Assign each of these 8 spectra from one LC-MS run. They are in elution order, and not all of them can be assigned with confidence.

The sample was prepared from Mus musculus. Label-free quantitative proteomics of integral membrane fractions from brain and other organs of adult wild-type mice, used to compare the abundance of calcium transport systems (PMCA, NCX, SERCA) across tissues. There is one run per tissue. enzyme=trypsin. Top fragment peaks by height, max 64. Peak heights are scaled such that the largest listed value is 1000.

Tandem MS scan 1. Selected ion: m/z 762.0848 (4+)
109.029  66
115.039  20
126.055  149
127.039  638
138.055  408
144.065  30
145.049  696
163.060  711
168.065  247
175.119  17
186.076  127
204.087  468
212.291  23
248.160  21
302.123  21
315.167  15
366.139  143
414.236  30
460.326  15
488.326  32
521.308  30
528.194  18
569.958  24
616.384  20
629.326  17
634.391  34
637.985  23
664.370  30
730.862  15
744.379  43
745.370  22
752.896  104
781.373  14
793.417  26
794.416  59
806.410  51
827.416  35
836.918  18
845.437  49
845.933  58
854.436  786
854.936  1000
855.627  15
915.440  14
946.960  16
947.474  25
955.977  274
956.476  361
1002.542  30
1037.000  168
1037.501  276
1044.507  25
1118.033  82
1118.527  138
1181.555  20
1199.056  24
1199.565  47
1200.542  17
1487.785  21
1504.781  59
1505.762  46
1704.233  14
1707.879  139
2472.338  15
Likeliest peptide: VSQVLHEGGHN[+1540.5285]VTK
How sure: good, 90%
Runners-up: none in contention
Molecular formula: C122H201N23O66
Theoretical neutral mass: 3044.3079 Da
Error: +0.7 ppm
Neutral mass: 3044.310 Da
Peak annotations:
HexNAc fragment	138.055
HexNAc fragment	144.065
HexNAc-2H2O	168.065
HexNAc-H2O	186.076
HexNAc	204.087
y2	248.160
b3	315.167
HexHexNAc	366.139
b4	414.236
Hex2HexNAc	528.194
Y1+++	569.958
b12++	629.326
b6	664.370
Y0++	752.896
b7	793.417
Y1++	854.436
Y1++ 13C	854.936
Y2++	955.977
Y2++ 13C	956.476
Y3++	1037.000
Y3++ 13C	1037.501
b10	1044.507
Y4++	1118.033
Y4++ 13C	1118.527
Y5++	1199.056
Y5++ 13C	1199.565
Y0	1504.781
Y1	1707.879

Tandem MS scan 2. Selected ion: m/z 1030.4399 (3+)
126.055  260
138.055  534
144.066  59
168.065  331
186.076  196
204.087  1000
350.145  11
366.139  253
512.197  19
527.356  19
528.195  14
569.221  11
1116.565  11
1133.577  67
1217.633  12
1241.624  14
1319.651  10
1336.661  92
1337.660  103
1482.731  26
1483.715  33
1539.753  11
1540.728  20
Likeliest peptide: not identified
Neutral mass: 3088.298 Da

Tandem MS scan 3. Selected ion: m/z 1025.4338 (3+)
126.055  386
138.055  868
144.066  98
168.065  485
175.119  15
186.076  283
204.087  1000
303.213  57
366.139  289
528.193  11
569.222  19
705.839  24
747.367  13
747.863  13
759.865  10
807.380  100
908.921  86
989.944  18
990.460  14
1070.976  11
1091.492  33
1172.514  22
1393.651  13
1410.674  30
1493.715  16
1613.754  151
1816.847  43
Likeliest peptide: unassigned
Neutral mass: 3073.280 Da

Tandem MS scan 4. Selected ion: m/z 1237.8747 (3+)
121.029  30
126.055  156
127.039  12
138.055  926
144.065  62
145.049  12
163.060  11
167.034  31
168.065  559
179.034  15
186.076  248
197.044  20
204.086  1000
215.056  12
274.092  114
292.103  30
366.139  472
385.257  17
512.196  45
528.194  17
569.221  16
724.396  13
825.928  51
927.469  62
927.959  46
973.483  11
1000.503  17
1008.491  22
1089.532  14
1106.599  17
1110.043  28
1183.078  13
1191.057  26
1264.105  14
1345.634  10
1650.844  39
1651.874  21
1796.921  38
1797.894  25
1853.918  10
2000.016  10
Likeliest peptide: unassigned
Neutral mass: 3710.602 Da

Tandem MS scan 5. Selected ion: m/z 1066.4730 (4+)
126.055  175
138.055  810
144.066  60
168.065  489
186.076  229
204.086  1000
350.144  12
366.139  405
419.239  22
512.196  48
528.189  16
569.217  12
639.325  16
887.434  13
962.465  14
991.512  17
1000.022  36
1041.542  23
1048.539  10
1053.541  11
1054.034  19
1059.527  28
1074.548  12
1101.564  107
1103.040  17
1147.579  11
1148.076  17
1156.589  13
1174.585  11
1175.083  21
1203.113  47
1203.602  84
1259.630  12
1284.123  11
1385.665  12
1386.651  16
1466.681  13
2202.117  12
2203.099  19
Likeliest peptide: VGVNKNQTVTATFGYPFR, glycosylated (about 2264 Da of glycan, composition uncertain)
How sure: good, 90%
Runners-up: none in contention
Neutral mass: 4261.863 Da
Peak annotations:
HexNAc fragment	138.055
HexNAc fragment	144.066
HexNAc-2H2O	168.065
HexNAc-H2O	186.076
HexNAc	204.086
HexHexNAc	366.139
y3	419.239
HexHexNAcFuc	512.196
Hex2HexNAc	528.189
y5	639.325
y7	887.434
Y0++	1000.022
y9	1059.527
Y1++	1101.564
Y1+Fuc++	1174.585
Y1+Fuc++ 13C	1175.083
Y2++	1203.113
y11	1259.630
Y3++	1284.123
Y1	2202.117

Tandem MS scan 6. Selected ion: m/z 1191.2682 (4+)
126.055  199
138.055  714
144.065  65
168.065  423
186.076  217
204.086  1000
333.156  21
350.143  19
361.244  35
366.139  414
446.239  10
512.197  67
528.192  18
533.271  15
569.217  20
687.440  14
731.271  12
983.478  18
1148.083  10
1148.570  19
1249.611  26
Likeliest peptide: no peptide assigned
Neutral mass: 4761.044 Da

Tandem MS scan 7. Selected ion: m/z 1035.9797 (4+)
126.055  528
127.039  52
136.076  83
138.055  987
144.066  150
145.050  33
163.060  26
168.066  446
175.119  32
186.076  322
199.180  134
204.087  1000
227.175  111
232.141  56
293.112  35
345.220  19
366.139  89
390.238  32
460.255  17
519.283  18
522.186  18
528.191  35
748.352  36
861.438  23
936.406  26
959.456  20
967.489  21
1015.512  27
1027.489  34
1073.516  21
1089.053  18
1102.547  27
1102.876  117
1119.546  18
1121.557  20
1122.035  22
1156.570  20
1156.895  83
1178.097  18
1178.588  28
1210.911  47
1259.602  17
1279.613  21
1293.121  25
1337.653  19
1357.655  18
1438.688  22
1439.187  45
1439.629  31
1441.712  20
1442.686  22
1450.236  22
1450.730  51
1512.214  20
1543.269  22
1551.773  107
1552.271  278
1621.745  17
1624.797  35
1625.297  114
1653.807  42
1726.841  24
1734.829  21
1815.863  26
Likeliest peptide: LLYEGGDIPDFRKEN[+1241.4545]SSYQVINWR
How sure: good, 90%
Runners-up: none in contention
Molecular formula: C179H274N38O74
Theoretical neutral mass: 4139.8846 Da
Error: +1.2 ppm
Neutral mass: 4139.890 Da
Peak annotations:
Imm-Y	136.076
HexNAc fragment	138.055
HexNAc fragment	144.066
HexNAc-2H2O	168.066
y1	175.119
HexNAc-H2O	186.076
a2	199.180
HexNAc	204.087
b2	227.175
internal YE	293.112
HexHexNAc	366.139
b3	390.238
b4	519.283
Hex2HexNAc	528.191
b7	748.352
b8	861.438
b10	1073.516
Y2+++	1102.547
b20++	1156.570
Y0++	1450.236
Y0++ 13C	1450.730
Y1++	1551.773
Y1++ 13C	1552.271
Y1+Fuc++	1624.797
Y1+Fuc++ 13C	1625.297

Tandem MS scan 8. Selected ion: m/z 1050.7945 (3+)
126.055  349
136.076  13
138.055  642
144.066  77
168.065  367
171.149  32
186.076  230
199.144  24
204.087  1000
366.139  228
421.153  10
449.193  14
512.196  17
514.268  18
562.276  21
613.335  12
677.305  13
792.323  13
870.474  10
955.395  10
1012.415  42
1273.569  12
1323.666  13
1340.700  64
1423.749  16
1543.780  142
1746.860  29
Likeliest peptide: GWLN[+1809.6661]GSLVGFYK
How sure: good, 90%
Runners-up: none in contention
Molecular formula: C135H208N20O65
Theoretical neutral mass: 3149.3585 Da
Error: +1.0 ppm
Neutral mass: 3149.362 Da
Peak annotations:
Imm-Y	136.076
HexNAc fragment	138.055
HexNAc fragment	144.066
HexNAc-2H2O	168.065
HexNAc-H2O	186.076
HexNAc	204.087
HexHexNAc	366.139
HexHexNAcFuc	512.196
y4	514.268
y5	613.335
y8	870.474
Y0	1340.700
Y1	1543.780
Y2	1746.860